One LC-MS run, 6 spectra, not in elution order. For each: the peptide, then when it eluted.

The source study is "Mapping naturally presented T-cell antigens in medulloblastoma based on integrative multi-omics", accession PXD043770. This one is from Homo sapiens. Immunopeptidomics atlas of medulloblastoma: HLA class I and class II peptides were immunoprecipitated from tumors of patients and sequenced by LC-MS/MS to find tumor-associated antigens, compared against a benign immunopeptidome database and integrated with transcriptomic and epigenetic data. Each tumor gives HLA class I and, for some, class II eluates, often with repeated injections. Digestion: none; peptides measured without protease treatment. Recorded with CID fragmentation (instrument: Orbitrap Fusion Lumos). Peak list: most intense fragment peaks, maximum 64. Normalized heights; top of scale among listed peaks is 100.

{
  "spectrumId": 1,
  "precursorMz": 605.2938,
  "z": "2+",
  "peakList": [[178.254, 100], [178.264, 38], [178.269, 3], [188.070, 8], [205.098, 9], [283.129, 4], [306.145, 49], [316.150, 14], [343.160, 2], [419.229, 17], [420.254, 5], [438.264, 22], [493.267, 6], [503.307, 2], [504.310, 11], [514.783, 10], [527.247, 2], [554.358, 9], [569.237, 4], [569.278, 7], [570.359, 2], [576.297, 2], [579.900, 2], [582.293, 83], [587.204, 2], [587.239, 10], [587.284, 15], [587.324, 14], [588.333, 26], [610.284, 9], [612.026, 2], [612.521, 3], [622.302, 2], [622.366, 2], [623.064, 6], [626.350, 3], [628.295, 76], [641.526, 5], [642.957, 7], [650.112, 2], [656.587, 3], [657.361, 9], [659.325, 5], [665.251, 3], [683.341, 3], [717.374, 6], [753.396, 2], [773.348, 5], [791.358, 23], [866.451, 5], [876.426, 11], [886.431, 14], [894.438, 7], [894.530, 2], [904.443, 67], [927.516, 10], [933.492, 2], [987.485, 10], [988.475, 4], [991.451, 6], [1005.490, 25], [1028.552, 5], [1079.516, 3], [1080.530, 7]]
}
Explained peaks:
205.098  y_1 +W
306.145  y_2 +T
419.229  y_3 +I
582.293  y_4 +Y
683.341  y_5 +T
894.438  y_7 +PN
316.150  b_3 +SID
527.247  b_5 +PN
628.295  b_6 +T
791.358  b_7 +Y
904.443  b_8 +I
1005.490  b_9 +T
876.426  y_7-H2O
991.451  y_8-H2O
610.284  b_6-H2O
773.348  b_7-H2O
886.431  b_8-H2O
987.485  b_9-H2O
Best match: SIDPNTYITW [99%]
Recorded at 77.1 min

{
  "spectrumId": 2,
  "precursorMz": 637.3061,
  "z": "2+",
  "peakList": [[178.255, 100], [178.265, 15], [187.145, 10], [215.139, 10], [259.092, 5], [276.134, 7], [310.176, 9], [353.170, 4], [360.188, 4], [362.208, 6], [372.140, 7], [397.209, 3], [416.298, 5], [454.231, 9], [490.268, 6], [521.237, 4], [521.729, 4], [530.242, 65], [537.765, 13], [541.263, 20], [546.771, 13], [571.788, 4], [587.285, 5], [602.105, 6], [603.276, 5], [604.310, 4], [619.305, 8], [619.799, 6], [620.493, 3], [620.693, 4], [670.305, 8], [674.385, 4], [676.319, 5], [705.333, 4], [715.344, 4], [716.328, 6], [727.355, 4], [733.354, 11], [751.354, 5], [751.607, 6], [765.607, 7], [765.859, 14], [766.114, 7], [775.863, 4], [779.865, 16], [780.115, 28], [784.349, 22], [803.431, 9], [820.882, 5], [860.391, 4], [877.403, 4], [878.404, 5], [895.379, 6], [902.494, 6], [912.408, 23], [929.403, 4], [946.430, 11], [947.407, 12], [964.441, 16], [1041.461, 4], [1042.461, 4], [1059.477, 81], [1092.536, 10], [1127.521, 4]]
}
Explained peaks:
310.176  y_2 +KY
397.209  y_3 +S
454.231  y_4 +G
541.263  y_5 +S
670.305  y_6 +E
784.349  y_7 +N
912.408  y_8 +Q
1059.477  y_9 +F
530.242  y_9^2+
215.139  b_2 +TL
362.208  b_3 +F
490.268  b_4 +Q
604.310  b_5 +N
733.354  b_6 +E
877.403  b_8 +SG
964.441  b_9 +S
1092.536  b_10 +K
546.771  b_10^2+
895.379  y_8-NH3
1041.461  y_9-H2O
521.237  y_9-H2O^2+
521.729  y_9-NH3^2+
587.285  b_5-NH3
715.344  b_6-H2O
716.328  b_6-NH3
946.430  b_9-H2O
947.407  b_9-NH3
537.765  b_10-H2O^2+
187.145  a_2
276.134  internal FQ
360.188  internal SGSK
1042.461  y_9-H2O 13C
Best match: TLFQNESGSKY [99%]
Recorded at 40.7 min

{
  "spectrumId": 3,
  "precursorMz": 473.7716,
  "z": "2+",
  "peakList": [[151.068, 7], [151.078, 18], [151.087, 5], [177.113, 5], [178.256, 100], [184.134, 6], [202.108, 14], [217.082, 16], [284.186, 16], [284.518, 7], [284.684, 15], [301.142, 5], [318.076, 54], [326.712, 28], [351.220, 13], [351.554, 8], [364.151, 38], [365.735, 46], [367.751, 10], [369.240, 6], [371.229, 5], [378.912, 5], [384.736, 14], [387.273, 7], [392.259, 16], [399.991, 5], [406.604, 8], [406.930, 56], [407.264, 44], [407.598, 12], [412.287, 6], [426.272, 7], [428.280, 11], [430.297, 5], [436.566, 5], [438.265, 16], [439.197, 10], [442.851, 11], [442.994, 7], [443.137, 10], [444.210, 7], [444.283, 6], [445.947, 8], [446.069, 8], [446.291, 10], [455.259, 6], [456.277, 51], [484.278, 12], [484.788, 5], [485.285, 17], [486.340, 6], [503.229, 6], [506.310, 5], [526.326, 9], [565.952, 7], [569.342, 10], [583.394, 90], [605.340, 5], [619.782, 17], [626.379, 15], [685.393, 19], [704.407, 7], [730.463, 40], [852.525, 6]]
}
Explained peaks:
387.273  y_3 +RVL
486.340  y_4 +V
583.394  y_5 +P
730.463  y_6 +F
365.735  y_6^2+
217.082  b_2 +TD
364.151  b_3 +F
Best match: TDFPVRVL [98%]
Recorded at 60.1 min

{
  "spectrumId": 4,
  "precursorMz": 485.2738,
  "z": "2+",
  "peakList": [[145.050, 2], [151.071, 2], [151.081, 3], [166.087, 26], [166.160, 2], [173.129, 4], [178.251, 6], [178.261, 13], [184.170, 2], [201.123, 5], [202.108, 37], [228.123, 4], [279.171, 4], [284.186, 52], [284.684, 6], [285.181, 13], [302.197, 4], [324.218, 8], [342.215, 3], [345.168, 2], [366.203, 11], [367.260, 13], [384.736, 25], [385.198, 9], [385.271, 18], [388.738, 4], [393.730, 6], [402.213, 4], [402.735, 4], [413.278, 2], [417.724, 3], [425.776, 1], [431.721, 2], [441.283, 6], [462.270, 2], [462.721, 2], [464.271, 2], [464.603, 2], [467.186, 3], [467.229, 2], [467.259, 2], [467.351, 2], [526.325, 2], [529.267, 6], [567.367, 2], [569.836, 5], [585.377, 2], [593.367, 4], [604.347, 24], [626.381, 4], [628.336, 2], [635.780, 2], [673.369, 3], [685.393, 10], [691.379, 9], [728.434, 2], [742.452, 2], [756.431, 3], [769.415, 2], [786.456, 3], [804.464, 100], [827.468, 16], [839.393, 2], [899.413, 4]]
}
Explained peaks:
166.087  y_1 +F
279.171  y_2 +L
366.203  y_3 +S
529.267  y_4 +Y
628.336  y_5 +V
756.431  y_6 +K
827.468  y_7 +A
342.215  b_4
441.283  b_5 +V
604.347  b_6 +Y
691.379  b_7 +S
804.464  b_8 +L
402.735  b_8^2+
673.369  b_7-H2O
786.456  b_8-H2O
393.730  b_8-H2O^2+
173.129  internal SL-CO
201.123  internal SL
462.270  internal AKVY
Best match: AAAKVYSLF [99%]
Recorded at 55.9 min

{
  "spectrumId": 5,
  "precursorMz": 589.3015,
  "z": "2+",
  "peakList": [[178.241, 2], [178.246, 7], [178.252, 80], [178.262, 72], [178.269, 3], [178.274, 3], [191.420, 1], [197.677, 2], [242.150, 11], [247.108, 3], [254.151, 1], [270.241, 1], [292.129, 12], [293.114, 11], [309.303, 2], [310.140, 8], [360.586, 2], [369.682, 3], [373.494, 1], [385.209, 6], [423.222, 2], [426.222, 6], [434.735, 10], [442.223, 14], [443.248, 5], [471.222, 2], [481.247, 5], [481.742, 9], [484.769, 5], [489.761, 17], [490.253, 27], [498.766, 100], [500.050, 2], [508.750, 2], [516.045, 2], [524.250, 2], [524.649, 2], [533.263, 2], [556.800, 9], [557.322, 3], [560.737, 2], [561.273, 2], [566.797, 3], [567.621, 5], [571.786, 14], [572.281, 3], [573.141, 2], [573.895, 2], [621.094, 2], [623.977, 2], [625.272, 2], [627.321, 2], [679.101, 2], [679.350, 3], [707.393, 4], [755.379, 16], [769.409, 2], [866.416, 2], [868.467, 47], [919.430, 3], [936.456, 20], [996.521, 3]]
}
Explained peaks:
310.140  y_2 +QY
423.222  y_3 +L
707.393  y_5 +RQ
936.456  y_7 +ND
242.150  b_2 +IQ
471.222  b_4 +ND
627.321  b_5 +R
755.379  b_6 +Q
868.467  b_7 +L
434.735  b_7^2+
996.521  b_8 +Q
498.766  b_8^2+
292.129  y_2-H2O
293.114  y_2-NH3
919.430  y_7-NH3
524.250  y_8-NH3^2+
369.682  b_6-NH3^2+
426.222  b_7-NH3^2+
489.761  b_8-H2O^2+
490.253  b_8-NH3^2+
Best match: IQNDRQLQY [99%]
Recorded at 32.8 min

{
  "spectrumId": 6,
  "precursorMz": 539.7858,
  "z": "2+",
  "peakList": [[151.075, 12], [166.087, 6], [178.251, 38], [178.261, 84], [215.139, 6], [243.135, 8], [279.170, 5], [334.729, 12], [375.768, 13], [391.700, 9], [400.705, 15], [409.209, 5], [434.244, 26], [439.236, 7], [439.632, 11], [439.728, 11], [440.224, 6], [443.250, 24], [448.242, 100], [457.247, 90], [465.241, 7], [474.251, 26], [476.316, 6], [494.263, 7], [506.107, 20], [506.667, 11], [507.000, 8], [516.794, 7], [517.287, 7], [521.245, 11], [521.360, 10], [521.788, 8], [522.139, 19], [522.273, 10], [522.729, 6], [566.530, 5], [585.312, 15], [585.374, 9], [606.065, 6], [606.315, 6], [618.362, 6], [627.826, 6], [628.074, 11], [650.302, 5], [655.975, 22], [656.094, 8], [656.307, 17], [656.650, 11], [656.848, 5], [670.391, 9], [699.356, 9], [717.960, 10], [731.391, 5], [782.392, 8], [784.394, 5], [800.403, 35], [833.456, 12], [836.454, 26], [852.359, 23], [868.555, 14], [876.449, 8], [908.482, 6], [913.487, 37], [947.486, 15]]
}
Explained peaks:
166.087  y_1 +F
279.170  y_2 +L
494.263  y_4 +NT
585.312  b_5
699.356  b_6 +N
800.403  b_7 +T
400.705  b_7^2+
913.487  b_8 +L
457.247  b_8^2+
782.392  b_7-H2O
391.700  b_7-H2O^2+
448.242  b_8-H2O^2+
Best match: RSNNINTLF [98%]
Recorded at 48.3 min